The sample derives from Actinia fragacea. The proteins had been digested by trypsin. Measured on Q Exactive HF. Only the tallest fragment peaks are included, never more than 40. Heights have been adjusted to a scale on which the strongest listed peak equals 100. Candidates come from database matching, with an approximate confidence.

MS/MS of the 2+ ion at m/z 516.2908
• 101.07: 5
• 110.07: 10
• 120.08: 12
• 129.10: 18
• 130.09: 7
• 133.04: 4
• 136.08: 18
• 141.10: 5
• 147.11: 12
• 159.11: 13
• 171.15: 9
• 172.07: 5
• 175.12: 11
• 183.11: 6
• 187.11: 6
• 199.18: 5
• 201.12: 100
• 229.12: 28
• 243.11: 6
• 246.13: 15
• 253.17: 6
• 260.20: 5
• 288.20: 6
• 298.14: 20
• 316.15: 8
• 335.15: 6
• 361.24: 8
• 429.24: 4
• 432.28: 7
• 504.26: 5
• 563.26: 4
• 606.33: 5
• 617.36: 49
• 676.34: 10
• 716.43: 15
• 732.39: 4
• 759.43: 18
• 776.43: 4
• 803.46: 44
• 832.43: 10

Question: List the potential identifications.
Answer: DLSVGQATLK, probability 0.99

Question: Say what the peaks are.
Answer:
y1 +K: 147.11
y2 +L: 260.20
y3 +T: 361.24
y4 +A: 432.28
y6 +GQ: 617.36
y7 +V: 716.43
y8 +S: 803.46
b2 +DL: 229.12
b3 +S: 316.15
y1-H2O: 129.10
y1-NH3: 130.09
b3-H2O: 298.14
a2: 201.12
int SV-CO: 159.11
int SV: 187.11
Q immonium: 101.07